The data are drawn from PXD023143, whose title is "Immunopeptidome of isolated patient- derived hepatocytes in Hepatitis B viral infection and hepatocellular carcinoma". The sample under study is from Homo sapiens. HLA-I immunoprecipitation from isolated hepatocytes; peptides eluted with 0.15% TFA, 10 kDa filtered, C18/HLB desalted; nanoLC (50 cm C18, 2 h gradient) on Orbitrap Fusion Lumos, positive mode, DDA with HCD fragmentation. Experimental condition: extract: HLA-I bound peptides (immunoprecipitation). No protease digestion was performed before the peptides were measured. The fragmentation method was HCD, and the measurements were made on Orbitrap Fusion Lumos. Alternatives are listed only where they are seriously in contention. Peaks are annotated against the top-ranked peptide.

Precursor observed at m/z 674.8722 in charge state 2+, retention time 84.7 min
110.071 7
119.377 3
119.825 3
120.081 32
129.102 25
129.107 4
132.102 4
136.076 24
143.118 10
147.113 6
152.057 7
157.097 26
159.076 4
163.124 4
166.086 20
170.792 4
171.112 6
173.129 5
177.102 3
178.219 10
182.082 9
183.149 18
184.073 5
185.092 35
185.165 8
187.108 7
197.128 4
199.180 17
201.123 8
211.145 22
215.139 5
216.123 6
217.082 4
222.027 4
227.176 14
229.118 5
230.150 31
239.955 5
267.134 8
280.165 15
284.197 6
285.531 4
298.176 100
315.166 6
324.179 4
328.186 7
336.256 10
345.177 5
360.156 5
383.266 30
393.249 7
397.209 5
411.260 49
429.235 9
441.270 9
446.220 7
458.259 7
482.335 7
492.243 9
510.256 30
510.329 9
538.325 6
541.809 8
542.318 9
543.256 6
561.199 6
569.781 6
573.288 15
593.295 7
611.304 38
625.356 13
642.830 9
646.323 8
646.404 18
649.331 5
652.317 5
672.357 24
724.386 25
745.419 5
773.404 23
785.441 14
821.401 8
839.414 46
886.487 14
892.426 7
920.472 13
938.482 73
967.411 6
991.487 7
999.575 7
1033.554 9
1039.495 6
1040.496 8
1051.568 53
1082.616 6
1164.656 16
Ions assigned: 166.086 = y1 +F | 267.134 = y2 +T | 510.256 = y4 +KD | 611.304 = y5 +T | 724.386 = y6 +I | 839.414 = y7 +D | 938.482 = y8 +V | 1051.568 = y9 +I | 1164.656 = y10 +I | 185.092 = b2 +SP | 298.176 = b3 +I | 411.260 = b4 +I | 510.329 = b5 +V | 625.356 = b6 +D | 1082.616 = b10 | 541.809 = b10^2 | 492.243 = y4-H2O | 593.295 = y5-H2O | 821.401 = y7-H2O | 920.472 = y8-H2O | 1033.554 = y9-H2O | 280.165 = b3-H2O | 393.249 = b4-H2O | 157.097 = a2 | 383.266 = a4 | 482.335 = a5 | 183.149 = int. PI-CO | 197.128 = int. IT-H2O | 199.180 = int. II-CO | 201.123 = int. DI-CO | 211.145 = int. PI | 215.139 = int. IT | 217.082 = int. DT | 227.176 = int. II | 229.118 = int. DI | 230.150 = int. TK | 328.186 = int. IVD | 345.177 = int. TKD | 429.235 = int. VDIT | 441.270 = int. IIVD | 458.259 = int. DITK | 538.325 = int. PIIVD | 120.081 = imm. F
First choice: SPIIVDITKDTF - high
Modifications: none | Molecular formula: C62H101N13O20 | Calculated mass: 1347.7286 Da | Observed mass: 1347.730 Da